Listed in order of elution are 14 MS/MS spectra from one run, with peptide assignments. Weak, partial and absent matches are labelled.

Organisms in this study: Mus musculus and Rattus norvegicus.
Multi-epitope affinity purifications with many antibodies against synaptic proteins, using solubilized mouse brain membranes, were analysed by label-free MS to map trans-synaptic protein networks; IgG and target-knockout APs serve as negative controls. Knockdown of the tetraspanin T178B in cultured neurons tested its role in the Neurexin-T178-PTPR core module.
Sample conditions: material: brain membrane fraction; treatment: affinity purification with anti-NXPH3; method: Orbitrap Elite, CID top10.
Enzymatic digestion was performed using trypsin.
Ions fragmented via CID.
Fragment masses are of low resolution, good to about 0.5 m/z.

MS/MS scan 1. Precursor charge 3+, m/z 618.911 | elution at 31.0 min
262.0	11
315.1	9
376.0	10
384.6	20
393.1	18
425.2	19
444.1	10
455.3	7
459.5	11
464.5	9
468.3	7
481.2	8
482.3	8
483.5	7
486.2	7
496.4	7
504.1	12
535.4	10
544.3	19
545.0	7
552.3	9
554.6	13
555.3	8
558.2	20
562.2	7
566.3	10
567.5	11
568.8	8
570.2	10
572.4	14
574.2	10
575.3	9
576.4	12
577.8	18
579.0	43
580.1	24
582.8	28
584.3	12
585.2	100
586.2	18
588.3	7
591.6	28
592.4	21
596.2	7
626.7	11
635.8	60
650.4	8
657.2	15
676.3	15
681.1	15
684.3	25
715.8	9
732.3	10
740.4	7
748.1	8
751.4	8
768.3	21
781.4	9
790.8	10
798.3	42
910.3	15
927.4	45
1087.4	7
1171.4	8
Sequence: no confident match

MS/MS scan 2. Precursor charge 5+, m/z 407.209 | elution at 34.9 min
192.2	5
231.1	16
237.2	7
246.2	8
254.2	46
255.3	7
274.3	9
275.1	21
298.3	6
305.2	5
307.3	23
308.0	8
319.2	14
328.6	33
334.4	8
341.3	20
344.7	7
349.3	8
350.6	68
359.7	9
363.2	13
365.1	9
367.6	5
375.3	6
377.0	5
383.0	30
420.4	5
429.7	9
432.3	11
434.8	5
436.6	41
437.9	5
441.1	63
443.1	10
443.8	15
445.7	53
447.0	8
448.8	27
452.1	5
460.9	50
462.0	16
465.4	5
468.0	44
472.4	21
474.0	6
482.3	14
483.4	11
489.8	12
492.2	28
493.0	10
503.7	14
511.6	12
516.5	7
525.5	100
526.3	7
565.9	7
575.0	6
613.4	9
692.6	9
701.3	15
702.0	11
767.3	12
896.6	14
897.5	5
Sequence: RPHRPFEEPTGN(+0.98)MVHVK
Certainty: strong
Matched intensity: 43%
Matched peaks: 246.2 [y2], 192.2 [y3^2+], 482.3 [y4], 613.4 [y5], 307.3 [y5^2+], 443.8 [y8^2+], 492.2 [y9^2+], 328.6 [y9^3+], 254.2 [b2], 274.3 [b4^2+], 460.9 [b7^2+], 525.5 [b8^2+], 350.6 [b8^3+], 237.2 [b2-NH3], 701.3 [b12-H2O^2+], 363.2 [a3], 383.0 [b9^3+ or y3]

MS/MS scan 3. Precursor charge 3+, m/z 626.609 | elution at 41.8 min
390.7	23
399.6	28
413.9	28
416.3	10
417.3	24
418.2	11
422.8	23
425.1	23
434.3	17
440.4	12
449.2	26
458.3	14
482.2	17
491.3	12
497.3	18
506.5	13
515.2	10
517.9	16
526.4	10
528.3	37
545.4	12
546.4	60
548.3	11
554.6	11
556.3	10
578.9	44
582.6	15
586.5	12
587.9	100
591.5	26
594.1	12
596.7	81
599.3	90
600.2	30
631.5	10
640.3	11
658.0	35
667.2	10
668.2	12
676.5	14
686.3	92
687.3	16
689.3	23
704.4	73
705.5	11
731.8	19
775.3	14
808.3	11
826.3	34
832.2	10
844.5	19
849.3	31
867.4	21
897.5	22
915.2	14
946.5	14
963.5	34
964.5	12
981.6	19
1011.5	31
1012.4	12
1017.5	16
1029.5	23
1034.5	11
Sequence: no reliable match

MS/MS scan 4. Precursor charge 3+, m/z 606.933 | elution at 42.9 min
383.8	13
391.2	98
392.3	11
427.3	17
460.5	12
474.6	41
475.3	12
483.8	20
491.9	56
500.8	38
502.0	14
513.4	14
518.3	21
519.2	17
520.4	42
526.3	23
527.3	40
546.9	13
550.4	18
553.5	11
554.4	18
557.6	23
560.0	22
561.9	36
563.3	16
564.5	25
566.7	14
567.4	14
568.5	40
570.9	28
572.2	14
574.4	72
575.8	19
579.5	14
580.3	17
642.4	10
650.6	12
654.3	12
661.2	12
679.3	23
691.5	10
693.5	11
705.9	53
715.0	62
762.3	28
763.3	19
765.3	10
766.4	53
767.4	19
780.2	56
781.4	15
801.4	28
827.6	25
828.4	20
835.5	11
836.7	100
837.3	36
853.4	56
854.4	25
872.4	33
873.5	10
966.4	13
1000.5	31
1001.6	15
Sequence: D(-18.01)HAQSSATWSC(+57.02)SQPFK
Certainty: weak
Next best: DHAQS(-18.01)SATWSC(+57.02)SQPFK (very weak); DHAQSS(-18.01)ATWSC(+57.02)SQPFK (very weak); DHAQSSAT(-18.01)WSC(+57.02)SQPFK (very weak)
These differ only in where the modification sits.
Matched peaks for the first candidate: 391.2 [y3], 766.4 [y6], 383.8 [y6^2+], 853.4 [y7], 520.4 [y8^2+], 570.9 [y9^2+], 693.5 [y12^2+], 679.3 [b7], 780.2 [b8], 966.4 [b9], 483.8 [b9^2+], 527.3 [b10^2+], 715.0 [b13^2+], 836.7 [b15^2+], 661.2 [b7-H2O], 392.3 [y3 13C], 767.4 [y6 13C], 781.4 [b8 13C], 854.4 [y7 13C]

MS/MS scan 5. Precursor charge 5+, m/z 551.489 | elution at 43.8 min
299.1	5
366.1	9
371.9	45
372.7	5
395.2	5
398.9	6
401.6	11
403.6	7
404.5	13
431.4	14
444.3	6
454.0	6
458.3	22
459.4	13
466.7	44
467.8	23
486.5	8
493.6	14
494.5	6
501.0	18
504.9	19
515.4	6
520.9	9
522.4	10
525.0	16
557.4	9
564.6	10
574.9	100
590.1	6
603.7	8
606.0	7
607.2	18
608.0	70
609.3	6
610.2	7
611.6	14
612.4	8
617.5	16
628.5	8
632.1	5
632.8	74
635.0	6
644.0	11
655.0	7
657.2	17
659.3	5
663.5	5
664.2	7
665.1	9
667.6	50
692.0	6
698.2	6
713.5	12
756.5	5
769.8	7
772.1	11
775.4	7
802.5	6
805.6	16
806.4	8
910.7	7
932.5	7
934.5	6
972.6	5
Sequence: KVAAGHELQPLAIVDQRPSSRASS(+79.97)R
Certainty: very weak
Next best: KVAAGHELQPLAIVDQRPSS(+79.97)RASSR (very weak); KVAAGHELQPLAIVDQRPSSRAS(+79.97)SR (very weak); KVAAGHELQPLAIVDQRPS(+79.97)SRASSR (very weak)
These differ only in where the modification sits.
Matched peaks for the first candidate: 713.5 [y12^2+], 805.6 [y14^2+], 910.7 [y16^2+], 299.1 [b3], 934.5 [b9], 665.1 [b13^2+], 772.1 [b15^2+], 493.6 [y9-H3PO4^2+], 557.4 [y10-H3PO4^2+], 756.5 [y14-H3PO4^2+], 574.9 [y16-H3PO4^3+ or y15^3+]

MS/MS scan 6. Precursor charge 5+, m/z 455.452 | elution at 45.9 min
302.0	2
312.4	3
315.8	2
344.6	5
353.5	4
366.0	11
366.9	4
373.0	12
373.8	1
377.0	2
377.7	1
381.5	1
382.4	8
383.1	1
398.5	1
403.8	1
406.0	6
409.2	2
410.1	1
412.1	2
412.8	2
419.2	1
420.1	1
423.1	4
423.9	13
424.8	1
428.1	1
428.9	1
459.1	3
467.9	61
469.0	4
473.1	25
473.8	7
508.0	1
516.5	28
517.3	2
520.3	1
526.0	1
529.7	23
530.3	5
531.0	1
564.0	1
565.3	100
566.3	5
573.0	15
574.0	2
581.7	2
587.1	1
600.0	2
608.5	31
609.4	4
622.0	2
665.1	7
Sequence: KVAAGHELQPLAIVDQ(+0.98)RPSSR
Certainty: strong
Matched intensity: 74%
Matched peaks: 366.0 [y6^2+], 423.9 [y7^2+], 473.1 [y8^2+], 529.7 [y9^2+], 565.3 [y10^2+], 622.0 [y11^2+], 467.9 [b9^2+], 516.5 [b10^2+], 573.0 [b11^2+], 382.4 [b11^3+], 608.5 [b12^2+]

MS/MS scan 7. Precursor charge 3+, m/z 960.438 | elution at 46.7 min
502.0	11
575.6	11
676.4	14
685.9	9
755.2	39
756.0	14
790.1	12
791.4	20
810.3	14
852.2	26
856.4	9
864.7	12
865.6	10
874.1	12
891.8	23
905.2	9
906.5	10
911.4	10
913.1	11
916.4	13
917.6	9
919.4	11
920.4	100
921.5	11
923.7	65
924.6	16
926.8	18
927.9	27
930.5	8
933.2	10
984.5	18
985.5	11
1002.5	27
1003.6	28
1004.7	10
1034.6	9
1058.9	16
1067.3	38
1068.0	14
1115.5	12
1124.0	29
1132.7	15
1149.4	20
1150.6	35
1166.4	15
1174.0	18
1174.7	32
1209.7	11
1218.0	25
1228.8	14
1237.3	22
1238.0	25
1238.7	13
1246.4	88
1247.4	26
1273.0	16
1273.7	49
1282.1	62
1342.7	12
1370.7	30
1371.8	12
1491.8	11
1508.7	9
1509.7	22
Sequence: MGQAGSTISNSHAQPFDFPDDSQN(+0.98)AKK
Certainty: moderate
Next best: MGQAGSTISNSHAQPFDFPDDSQ(+0.98)NAKK (very weak)
These differ only in where the modification sits.
From protein: Gap junction alpha-1 protein (Gja1, P23242)
Matched peaks for the first candidate: 676.4 [y6], 791.4 [y7], 906.5 [y8], 1003.6 [y9], 1150.6 [y10], 1509.7 [y13], 755.2 [y13^2+], 923.7 [y16^2+], 1067.3 [y19^2+], 1124.0 [y20^2+], 1174.7 [y21^2+], 1218.0 [y22^2+], 1246.4 [y23^2+], 1282.1 [y24^2+], 1034.6 [b11], 1370.7 [b14], 685.9 [b14^2+], 856.4 [b17-H2O^2+], 1004.7 [y9 13C], 1371.8 [b14 13C]

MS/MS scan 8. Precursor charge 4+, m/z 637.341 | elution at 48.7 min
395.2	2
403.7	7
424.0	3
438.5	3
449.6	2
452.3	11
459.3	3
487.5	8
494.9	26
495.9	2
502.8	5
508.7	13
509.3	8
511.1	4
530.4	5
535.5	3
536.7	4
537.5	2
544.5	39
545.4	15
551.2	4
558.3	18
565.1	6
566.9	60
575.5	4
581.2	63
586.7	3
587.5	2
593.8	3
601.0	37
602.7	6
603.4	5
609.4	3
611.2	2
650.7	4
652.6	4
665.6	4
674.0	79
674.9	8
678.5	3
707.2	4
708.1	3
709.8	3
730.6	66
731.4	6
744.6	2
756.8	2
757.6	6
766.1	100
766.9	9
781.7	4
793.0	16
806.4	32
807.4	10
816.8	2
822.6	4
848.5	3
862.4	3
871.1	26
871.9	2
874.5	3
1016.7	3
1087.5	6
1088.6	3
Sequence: VAAGHELQPLAIVDQR(+0.98)PSSRASSR
Certainty: very weak
Next best: VAAGHELQPLAIVDQRPSSR(+0.98)ASSR (very weak); VAAGHELQPLAIVDQ(+0.98)RPSSRASSR (very weak)
These differ only in where the modification sits.
Matched peaks for the first candidate: 566.9 [y10^2+], 674.0 [y12^2+], 730.6 [y13^2+], 766.1 [y14^2+], 871.1 [y16^2+], 581.2 [y16^3+], 793.0 [y22^3+], 565.1 [b6], 678.5 [b7], 806.4 [b8], 452.3 [b9^2+], 1016.7 [b10], 508.7 [b10^2+], 1087.5 [b11], 544.5 [b11^2+], 601.0 [b12^2+], 558.3 [y5-H2O], 807.4 [b8 13C], 1088.6 [b11 13C]

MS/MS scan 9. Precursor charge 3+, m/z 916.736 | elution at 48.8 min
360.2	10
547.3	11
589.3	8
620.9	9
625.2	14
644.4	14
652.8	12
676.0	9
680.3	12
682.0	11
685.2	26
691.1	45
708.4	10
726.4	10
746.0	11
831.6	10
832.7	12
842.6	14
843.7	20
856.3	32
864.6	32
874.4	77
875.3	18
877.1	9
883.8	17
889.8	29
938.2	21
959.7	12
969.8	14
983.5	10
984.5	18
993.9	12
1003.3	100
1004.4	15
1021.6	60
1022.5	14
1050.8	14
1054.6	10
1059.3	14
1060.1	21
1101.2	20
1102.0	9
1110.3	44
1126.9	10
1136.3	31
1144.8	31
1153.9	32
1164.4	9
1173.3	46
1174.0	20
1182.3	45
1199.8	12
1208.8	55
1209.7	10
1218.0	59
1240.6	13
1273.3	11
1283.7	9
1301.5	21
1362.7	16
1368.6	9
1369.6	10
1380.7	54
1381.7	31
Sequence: no reliable match

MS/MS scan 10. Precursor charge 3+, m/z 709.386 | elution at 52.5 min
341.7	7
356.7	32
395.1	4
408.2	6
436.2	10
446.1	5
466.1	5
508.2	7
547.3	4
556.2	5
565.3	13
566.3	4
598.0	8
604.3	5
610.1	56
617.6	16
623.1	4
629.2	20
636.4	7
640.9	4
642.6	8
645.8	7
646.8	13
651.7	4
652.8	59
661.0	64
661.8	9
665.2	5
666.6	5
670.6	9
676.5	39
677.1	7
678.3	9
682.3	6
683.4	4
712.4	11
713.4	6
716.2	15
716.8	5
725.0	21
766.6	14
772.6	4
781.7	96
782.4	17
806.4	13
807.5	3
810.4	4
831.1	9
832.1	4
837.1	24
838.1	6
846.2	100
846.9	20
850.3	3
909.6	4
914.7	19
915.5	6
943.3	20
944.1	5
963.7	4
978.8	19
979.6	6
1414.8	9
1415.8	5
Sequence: VAAGHELQPLAIVDQRPS(-18.01)SR
Certainty: very weak
Next best: VAAGHELQPLAIVDQRPSS(-18.01)R (very weak); VAAGHELQPLAIVD(-18.01)QRPSSR (very weak)
These differ only in where the modification sits.
Matched peaks for the first candidate: 712.4 [y6], 356.7 [y6^2+], 661.0 [y12^2+], 725.0 [y13^2+], 781.7 [y14^2+], 846.2 [y15^2+], 914.7 [y16^2+], 610.1 [y16^3+], 943.3 [y17^2+], 629.2 [y17^3+], 978.8 [y18^2+], 652.8 [y18^3+], 676.5 [y19^3+], 436.2 [b5], 565.3 [b6], 678.3 [b7], 806.4 [b8], 1414.8 [b14], 810.4 [y7-NH3], 837.1 [y15-H2O^2+], 713.4 [y6 13C], 807.5 [b8 13C], 1415.8 [b14 13C]

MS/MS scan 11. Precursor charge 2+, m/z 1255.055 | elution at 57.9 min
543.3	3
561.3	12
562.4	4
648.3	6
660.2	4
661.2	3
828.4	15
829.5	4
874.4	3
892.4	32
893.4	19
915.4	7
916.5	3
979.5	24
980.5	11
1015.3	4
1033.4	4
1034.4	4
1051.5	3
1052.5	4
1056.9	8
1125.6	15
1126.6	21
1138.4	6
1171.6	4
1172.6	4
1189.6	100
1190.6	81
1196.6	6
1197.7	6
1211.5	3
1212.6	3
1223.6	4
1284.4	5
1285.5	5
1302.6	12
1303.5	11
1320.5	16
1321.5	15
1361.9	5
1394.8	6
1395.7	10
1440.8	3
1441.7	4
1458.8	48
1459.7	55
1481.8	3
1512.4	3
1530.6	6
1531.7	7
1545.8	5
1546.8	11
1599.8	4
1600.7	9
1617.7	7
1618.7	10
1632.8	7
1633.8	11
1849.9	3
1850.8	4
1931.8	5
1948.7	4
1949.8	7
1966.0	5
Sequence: YAYFN(+0.98)GC(+57.02)SSPTAPLSPM(+15.99)SPPGYK
Certainty: strong
Matched intensity: 65%
Matched peaks: 561.3 [y5], 648.3 [y6], 892.4 [y8], 979.5 [y9], 1189.6 [y11], 1458.8 [y14], 1545.8 [y15], 1632.8 [y16], 1849.9 [y18], 1056.9 [y20^2+], 660.2 [b5], 1051.5 [b9], 1320.5 [b12], 1530.6 [b14], 1617.7 [b15], 1948.7 [b18], 543.3 [y5-H2O], 874.4 [y8-H2O], 1171.6 [y11-H2O], 1172.6 [y11-NH3], 1440.8 [y14-H2O], 1441.7 [y14-NH3], 1033.4 [b9-H2O], 1302.6 [b12-H2O], 1599.8 [b15-H2O], 1600.7 [b15-NH3], 1931.8 [b18-NH3], 562.4 [y5 13C], 893.4 [y8 13C], 980.5 [y9 13C], 1190.6 [y11 13C], 1303.5 [b12-H2O 13C], 1321.5 [b12 13C]

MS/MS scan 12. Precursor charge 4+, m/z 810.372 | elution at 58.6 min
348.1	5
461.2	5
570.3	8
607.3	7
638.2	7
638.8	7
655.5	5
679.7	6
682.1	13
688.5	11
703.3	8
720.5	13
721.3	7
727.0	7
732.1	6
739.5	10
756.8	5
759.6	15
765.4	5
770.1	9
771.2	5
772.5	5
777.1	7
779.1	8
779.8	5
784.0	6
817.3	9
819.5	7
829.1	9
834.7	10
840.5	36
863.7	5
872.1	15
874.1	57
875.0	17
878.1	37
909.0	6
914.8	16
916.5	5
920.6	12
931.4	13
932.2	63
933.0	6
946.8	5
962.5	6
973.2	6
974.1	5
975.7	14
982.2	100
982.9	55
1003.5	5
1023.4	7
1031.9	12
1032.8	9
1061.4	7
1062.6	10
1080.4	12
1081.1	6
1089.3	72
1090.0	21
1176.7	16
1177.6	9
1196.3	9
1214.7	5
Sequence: DYSLQIQNVDVTDDGPYTC(+57.02)SVQTQHTPR via the M+1 peak
Certainty: very weak
Next best: DYSLQIQNVDVTDDGPYTC(+57.02)SVQ(+0.98)TQHTPR (very weak); DYSLQIQNVDVTDDGPYTC(+57.02)SVQTQ(+0.98)HTPR (very weak); DYSLQIQN(+0.98)VDVTDDGPYTC(+57.02)SVQTQHTPR (very weak)
Matched peaks for the first candidate: 739.5 [y6], 874.1 [y15^2+], 931.4 [y16^2+], 982.2 [y17^2+], 1031.9 [y18^2+], 1089.3 [y19^2+], 759.6 [y20^3+], 840.5 [y22^3+], 878.1 [y23^3+], 920.6 [y24^3+], 720.5 [b6], 1176.7 [b10], 461.2 [b4-H2O], 872.1 [b16-H2O^2+ or y23-H2O^3+], 721.3 [b6 13C], 1177.6 [b10 13C]

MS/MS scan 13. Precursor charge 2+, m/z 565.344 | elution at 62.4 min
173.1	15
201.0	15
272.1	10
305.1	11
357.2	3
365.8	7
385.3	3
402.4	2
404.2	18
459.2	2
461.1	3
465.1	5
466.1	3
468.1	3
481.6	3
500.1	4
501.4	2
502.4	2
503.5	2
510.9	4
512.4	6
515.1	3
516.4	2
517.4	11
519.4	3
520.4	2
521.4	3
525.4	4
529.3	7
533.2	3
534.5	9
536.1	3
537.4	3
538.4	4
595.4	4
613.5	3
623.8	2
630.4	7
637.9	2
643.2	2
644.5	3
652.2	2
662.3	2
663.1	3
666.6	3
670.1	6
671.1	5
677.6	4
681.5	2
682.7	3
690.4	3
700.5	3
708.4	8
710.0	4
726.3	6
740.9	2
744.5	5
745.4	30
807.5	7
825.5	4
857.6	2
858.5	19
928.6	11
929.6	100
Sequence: TVALN(+0.98)LLVTGK
Certainty: very strong
Matched intensity: 61%
Matched peaks: 305.1 [y3], 404.2 [y4], 517.4 [y5], 630.4 [y6], 745.4 [y7], 858.5 [y8], 929.6 [y9], 201.0 [b2], 272.1 [b3], 385.3 [b4], 825.5 [b8], 595.4 [b6-H2O], 708.4 [b7-H2O], 807.5 [b8-H2O], 173.1 [a2], 357.2 [a4]

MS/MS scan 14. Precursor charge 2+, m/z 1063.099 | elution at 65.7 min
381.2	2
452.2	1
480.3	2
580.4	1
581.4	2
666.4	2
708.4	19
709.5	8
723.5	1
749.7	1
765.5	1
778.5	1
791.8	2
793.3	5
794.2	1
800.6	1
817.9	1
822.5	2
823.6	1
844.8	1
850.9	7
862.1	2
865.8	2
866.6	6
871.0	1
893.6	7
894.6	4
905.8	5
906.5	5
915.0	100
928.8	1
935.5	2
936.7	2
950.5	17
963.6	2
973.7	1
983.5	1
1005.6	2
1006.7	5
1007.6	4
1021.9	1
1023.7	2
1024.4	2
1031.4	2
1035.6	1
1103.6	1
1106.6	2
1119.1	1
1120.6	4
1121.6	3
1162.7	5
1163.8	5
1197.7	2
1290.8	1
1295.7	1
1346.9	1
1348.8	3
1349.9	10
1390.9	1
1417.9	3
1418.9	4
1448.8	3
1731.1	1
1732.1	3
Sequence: LLAPPGEVWGVLGQPPNRPK
Certainty: strong
Matched intensity: 55%
From protein: Neurexophilin-3 (Nxph3, Q91VX5)
Matched peaks: 708.4 [y6], 893.6 [y8], 1006.7 [y9], 1162.7 [y11], 1348.8 [y12], 915.0 [y17^2+], 1417.9 [b14], 935.5 [a9], 709.5 [y6 13C], 894.6 [y8 13C], 1007.6 [y9 13C]